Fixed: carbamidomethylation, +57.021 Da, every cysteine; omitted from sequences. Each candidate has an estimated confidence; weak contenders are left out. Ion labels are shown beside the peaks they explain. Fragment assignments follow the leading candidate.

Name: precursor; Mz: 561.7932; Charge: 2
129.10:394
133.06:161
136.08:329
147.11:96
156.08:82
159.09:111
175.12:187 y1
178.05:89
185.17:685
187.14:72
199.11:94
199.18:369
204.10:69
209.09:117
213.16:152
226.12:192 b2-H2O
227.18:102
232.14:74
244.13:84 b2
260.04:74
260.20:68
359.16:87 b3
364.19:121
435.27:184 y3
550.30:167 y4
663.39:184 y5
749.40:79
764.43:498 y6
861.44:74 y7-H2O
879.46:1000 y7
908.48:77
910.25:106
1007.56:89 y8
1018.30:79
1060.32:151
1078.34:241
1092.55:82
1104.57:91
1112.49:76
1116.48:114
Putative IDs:
1) DKDTLDFIR: very strong, 99%
Modifications: none
Theoretical neutral mass: 1121.5717 Da
Precursor mass error: +0.1 ppm
Backbone bonds with an ion: 7 of 8
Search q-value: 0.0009
From protein: S1 RNA-binding domain-containing protein 1 (Srbd1, Q497V5)
Location: 375-383
Taxon: Mus musculus
Order taken from the database: F7-I8

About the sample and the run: Source organism: Mus musculus. Sample details: strain: EGFP-SSC cell line; material: spermatogonial stem cell lysate; treatment: H3S10ph peptide bait; time: 48 h differentiation co-culture; extract: biotin-streptavidin peptide pull-down, on-bead digest. Proteins were cut into peptides with trypsin. MS/MS acquired on Orbitrap Fusion Lumos. Where isotope peaks gave a fragment's charge, it was converted to its singly charged m/z.